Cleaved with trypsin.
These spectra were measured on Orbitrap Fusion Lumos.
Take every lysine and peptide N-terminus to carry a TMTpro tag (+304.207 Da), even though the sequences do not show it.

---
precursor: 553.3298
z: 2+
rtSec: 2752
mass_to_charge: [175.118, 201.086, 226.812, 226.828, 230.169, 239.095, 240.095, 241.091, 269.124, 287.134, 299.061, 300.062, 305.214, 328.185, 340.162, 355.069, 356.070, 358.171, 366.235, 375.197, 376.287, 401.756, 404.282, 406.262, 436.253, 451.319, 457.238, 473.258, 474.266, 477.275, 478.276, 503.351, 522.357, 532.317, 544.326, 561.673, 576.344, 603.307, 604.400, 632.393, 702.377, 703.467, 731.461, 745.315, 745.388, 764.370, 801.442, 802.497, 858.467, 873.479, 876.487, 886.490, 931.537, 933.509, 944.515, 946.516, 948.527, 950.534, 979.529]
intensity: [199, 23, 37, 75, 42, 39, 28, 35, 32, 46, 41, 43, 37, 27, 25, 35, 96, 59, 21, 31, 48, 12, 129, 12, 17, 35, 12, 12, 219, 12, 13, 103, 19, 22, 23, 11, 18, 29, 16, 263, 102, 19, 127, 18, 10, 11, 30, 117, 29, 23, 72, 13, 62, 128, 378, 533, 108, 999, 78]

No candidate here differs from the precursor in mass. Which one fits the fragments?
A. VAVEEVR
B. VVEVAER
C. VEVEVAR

Answer: B

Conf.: 99%
Peak assignments: y1 175.12; y2-NH3 287.13; cleaved tag 305.21; int. VEV 328.19; y3-NH3 358.17; y3 375.20; a1 376.29; b1 404.28; y4-NH3 457.24; y4 474.27; b2 503.35; parent-H2O++ 544.33; y5 603.31; a3 604.40; b3 632.39; y6 702.38; a4 703.47; b4 731.46; b5 802.50; b6 931.54